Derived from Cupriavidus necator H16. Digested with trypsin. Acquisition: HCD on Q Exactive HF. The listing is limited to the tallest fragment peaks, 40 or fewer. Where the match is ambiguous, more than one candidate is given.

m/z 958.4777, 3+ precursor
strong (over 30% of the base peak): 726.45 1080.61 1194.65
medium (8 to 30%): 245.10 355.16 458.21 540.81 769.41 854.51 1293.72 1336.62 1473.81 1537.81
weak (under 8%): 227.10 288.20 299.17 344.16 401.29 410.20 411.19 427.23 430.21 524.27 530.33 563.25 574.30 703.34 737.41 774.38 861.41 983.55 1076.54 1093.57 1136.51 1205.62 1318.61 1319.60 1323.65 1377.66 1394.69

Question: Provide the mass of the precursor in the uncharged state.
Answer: First m/z − 1.00728, then × 3: 2872.411 Da.

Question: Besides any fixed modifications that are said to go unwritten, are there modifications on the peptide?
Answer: Yes, the peptide has oxidation on M11 and oxidation on M15.

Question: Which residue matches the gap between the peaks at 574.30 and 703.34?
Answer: Observed 129.04, residue mass 129.04, matched to glutamate (E).

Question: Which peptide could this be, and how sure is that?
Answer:
* GQIGAFEASLM(+15.99)NTPM(+15.99)VNPEQPVEILR: 99%

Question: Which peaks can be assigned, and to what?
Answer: PE internal = 227.10, PM(+15.99) internal = 245.10, y2 = 288.20, b3 = 299.17, PM(+15.99)V internal = 344.16, PEQ internal = 355.16, y3 = 401.29, b5-17 = 410.20, b5 = 427.23, PM(+15.99)VN internal = 458.21, y4 = 530.33, y9^2 = 540.81, b6 = 574.30, b7 = 703.34, y6 = 726.45, y13-64^2 = 737.41, y13^2 = 769.41, b8 = 774.38, y7 = 854.51, b9 = 861.41, y8 = 983.55, y9 = 1080.61, y10 = 1194.65, y11 = 1293.72, b13-18 = 1318.61, b13-17 = 1319.60, b13 = 1336.62, y13-64 = 1473.81, y13 = 1537.81